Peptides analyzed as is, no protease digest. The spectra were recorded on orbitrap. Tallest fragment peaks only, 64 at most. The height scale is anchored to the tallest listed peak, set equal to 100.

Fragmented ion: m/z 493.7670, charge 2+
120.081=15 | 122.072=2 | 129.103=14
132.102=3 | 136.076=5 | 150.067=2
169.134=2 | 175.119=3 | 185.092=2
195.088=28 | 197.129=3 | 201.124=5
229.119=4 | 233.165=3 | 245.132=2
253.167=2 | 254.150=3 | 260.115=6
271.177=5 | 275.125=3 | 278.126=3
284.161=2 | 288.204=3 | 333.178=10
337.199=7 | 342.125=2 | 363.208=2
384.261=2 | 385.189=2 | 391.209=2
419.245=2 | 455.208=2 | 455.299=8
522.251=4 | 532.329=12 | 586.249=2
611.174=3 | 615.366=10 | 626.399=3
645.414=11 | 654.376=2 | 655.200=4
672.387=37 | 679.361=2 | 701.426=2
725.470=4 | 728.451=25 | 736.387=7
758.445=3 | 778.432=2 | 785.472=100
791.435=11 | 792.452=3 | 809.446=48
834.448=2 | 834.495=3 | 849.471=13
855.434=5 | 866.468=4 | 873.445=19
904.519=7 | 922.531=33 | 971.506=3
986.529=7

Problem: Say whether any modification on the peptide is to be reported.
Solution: Yep: oxidation on M3.

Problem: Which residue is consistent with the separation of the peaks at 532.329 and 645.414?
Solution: They sit 113.085 apart, and that matches leucine or isoleucine (L/I) (residue mass 113.084).

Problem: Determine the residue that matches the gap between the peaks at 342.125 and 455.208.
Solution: The distance between the peaks is 113.083, which fits the residue mass of leucine or isoleucine (L/I), 113.084.

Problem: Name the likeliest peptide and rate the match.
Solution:
#1 HGM(+15.99)IMLRI (99%)

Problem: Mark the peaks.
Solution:
m/z 132.102: y_1
m/z 288.204: y_2
m/z 532.329: y_4
m/z 645.414: y_5
m/z 792.452: y_6
m/z 849.471: y_7
m/z 195.088: b_2
m/z 342.125: b_3
m/z 455.208: b_4
m/z 586.249: b_5
m/z 855.434: b_7
m/z 271.177: y_2-NH3
m/z 384.261: y_3-NH3
m/z 728.451: y_6-CH4SO
m/z 785.472: y_7-CH4SO
m/z 278.126: b_3-CH4SO
m/z 391.209: b_4-CH4SO
m/z 522.251: b_5-CH4SO
m/z 791.435: b_7-CH4SO
m/z 986.529: precursor

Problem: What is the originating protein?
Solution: Coatomer subunit delta (ARCN1, P48444), residues 298 to 305.

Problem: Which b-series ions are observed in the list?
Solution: b2, b3, b4, b5 and b7.

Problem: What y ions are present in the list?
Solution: y1, y2, y4, y5, y6 and y7.